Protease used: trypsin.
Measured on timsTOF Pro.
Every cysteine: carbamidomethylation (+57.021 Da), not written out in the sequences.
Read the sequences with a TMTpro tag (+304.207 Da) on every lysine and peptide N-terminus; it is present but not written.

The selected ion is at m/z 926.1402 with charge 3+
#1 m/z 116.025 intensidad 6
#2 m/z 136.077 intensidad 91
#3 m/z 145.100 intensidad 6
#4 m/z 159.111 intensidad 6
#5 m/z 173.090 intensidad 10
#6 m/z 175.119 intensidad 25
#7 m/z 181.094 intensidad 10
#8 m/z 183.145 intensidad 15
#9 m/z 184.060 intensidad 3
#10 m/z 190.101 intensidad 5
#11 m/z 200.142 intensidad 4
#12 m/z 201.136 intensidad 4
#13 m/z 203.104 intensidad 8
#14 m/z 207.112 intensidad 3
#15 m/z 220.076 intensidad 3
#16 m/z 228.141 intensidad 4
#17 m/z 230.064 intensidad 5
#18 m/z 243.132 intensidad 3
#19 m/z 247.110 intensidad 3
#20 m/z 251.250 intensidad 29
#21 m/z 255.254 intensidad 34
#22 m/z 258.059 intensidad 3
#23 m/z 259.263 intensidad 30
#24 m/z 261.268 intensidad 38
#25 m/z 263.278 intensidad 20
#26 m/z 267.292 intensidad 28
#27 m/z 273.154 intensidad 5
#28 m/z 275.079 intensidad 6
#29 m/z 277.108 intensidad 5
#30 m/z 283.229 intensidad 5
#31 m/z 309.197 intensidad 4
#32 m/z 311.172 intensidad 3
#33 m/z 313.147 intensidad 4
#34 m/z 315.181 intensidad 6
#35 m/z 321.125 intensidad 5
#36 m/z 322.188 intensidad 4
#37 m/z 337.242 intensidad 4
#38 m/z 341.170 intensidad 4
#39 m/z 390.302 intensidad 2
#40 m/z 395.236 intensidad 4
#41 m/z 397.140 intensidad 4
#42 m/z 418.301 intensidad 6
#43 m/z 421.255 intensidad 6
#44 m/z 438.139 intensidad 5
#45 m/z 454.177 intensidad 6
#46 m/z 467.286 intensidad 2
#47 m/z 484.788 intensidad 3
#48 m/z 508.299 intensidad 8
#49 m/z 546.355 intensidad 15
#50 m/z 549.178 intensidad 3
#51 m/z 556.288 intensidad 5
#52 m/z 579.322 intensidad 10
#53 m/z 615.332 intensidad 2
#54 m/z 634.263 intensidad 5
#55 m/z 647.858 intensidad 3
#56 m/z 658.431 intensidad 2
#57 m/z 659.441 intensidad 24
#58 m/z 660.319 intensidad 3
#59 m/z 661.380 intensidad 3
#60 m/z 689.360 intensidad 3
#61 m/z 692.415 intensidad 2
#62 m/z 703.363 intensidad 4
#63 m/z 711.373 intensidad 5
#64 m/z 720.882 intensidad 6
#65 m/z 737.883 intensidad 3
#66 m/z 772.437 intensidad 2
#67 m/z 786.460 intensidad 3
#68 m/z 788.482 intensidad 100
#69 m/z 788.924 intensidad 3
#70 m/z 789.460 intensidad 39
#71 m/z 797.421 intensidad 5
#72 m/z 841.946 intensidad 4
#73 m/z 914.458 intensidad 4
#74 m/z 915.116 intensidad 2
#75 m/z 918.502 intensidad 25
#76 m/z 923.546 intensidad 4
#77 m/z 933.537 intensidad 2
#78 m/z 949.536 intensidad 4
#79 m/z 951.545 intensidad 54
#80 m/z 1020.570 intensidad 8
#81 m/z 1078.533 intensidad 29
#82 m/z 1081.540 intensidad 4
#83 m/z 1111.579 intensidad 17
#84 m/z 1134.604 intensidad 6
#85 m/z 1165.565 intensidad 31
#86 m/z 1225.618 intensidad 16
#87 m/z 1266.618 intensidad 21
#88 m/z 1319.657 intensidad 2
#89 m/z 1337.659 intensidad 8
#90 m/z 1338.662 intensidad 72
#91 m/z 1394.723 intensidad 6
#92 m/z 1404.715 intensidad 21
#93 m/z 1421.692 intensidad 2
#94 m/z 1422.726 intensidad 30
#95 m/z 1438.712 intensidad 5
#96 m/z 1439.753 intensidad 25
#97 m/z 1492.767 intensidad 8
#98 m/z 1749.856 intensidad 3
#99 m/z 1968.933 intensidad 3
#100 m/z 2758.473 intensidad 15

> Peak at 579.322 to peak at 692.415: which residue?
A residue mass of 113.084, that of leucine or isoleucine (L/I), matches the observed gap of 113.093.

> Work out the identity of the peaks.
y1 +R: 175.12
y2 +F: 322.19
y3 +V: 421.26
y5 +AS: 579.32
y6 +L: 692.42
y7 +P: 789.46
y7 2+: 395.24
y8 +E: 918.50
y9 +C: 1078.53
y10 +S: 1165.57
y11 +T: 1266.62
y12 +A: 1337.66
y13 +T: 1438.71
b1 +L: 418.30
b2 +Q: 546.36
b3 +L: 659.44
b4 +E: 788.48
b5 +Y: 951.55
b6 +C: 1111.58
b7 +N: 1225.62
b9 +LT: 1439.75
y7-NH3: 772.44
y12-H2O: 1319.66
y12-H2O 2+: 660.32
b5-H2O: 933.54
b9-NH3: 1422.73
b10-H2O: 1492.77
a1: 390.30
a5: 923.55
int TA: 173.09
int LE: 243.13
int CN: 275.08
Imm-Y: 136.08

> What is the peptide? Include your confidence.
LQLEYCNLTATSCEPLASVFR - 0.99